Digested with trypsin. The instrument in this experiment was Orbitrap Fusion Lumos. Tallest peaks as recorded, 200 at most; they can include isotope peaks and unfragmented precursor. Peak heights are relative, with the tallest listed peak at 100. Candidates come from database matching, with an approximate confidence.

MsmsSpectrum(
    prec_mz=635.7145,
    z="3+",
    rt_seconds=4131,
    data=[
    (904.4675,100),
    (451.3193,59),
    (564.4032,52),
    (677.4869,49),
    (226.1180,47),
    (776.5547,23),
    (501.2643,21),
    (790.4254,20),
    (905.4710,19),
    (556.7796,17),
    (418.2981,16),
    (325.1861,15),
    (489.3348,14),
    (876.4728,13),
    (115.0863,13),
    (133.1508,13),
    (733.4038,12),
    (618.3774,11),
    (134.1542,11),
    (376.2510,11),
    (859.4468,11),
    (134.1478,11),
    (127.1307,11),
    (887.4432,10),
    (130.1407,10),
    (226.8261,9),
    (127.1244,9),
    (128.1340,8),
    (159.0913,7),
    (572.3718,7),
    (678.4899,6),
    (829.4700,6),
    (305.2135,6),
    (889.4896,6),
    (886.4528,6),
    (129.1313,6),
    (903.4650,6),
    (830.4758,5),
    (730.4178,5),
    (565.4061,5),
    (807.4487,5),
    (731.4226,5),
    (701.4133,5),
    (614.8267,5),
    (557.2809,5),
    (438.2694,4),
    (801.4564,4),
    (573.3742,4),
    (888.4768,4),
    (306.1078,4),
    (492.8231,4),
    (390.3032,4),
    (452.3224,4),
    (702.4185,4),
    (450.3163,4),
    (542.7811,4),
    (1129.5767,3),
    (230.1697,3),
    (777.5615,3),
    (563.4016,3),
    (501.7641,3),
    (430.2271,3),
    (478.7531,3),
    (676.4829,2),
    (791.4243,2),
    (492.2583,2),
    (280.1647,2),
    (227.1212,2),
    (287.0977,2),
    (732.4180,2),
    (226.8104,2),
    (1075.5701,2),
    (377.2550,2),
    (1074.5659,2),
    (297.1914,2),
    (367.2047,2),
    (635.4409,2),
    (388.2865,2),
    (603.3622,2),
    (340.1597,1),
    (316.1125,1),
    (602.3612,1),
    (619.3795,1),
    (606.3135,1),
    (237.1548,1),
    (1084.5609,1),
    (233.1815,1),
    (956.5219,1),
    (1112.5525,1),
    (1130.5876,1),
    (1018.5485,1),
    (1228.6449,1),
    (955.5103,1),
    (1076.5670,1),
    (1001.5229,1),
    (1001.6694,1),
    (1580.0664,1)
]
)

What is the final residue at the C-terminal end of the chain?
K, lysine.

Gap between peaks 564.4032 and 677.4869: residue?
The residue mass of leucine or isoleucine (L/I) is 113.0841, which matches the gap of 113.0837.

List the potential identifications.
  [TMTpro]-IAEDGNPQVLIK[TMTpro]	0.99

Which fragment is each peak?
127.1244: reporter; 127.1307: reporter; 128.1340: reporter; 129.1313: reporter; 130.1407: reporter; 133.1508: reporter; 134.1478: reporter; 134.1542: reporter; 226.1180: int. PQ; 227.1212: int. PQ isotope; 287.0977: int. DGN; 305.2135: whole tag; 316.1125: int. AED; 325.1861: int. PQV; 340.1597: int. NPQ; 390.3032: a1; 418.2981: b1; 438.2694: int. PQVL; 451.3193: y1; 452.3224: y1 isotope; 489.3348: b2; 492.8231: y6-NH3++; 564.4032: y2; 565.4061: y2 isotope; 618.3774: b3; 619.3795: b3 isotope; 677.4869: y3; 678.4899: y3 isotope; 733.4038: b4; 776.5547: y4; 777.5615: y4 isotope; 790.4254: b5; 791.4243: b5 isotope; 876.4728: a6; 886.4528: b6-H2O; 887.4432: b6-NH3; 904.4675: b6; 905.4710: b6 isotope; 1001.5229: b7; 1001.6694: y6; 1112.5525: b8-NH3; 1129.5767: b8; 1130.5876: b8 isotope; 1228.6449: b9
Looks chimeric with: [TMTpro]-APVEQWSAGATGLGVR (3+, m/z 635.02): 572.3718: b3; 602.3612: y6; 701.4133: b4; 730.4178: y8; 801.4564: y9; 829.4700: b5; 1074.5659: y11